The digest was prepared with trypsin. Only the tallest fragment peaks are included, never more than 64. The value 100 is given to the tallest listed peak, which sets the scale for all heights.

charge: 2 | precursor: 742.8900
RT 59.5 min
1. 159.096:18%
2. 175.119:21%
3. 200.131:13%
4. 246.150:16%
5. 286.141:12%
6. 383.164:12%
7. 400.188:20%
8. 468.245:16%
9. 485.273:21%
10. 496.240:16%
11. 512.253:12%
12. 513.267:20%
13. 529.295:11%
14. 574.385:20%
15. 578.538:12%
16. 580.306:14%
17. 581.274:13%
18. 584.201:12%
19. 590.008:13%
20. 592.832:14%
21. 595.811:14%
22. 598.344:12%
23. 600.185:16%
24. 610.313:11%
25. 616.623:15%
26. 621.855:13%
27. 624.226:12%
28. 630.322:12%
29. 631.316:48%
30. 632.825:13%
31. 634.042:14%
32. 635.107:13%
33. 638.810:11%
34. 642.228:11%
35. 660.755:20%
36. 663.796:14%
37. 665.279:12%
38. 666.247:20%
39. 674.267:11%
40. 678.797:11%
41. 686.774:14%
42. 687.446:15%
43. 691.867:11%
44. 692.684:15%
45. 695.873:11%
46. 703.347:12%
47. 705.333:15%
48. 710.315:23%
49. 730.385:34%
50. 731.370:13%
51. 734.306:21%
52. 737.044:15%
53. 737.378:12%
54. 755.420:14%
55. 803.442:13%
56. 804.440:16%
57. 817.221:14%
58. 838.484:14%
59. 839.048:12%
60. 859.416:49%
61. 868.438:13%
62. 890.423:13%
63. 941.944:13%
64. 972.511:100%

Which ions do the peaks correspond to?
175.12 (y1); 286.14 (b3); 485.27 (a5); 496.24 (b5-NH3); 513.27 (b5); 631.32 (y6); 730.39 (y7); 737.38 (b7-H2O); 972.51 (y9)

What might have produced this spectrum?
GLDNILEVGAQEAR, 99%

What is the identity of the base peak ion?
The signal at m/z 972.511 corresponds to y9, namely the last 9 residues (LEVGAQEAR), charge 1+.

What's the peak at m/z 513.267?
mz=513.267; ion=b5; description=the first 5 residues (GLDNI), charge 1+

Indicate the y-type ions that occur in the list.
y1, y6, y7 and y9.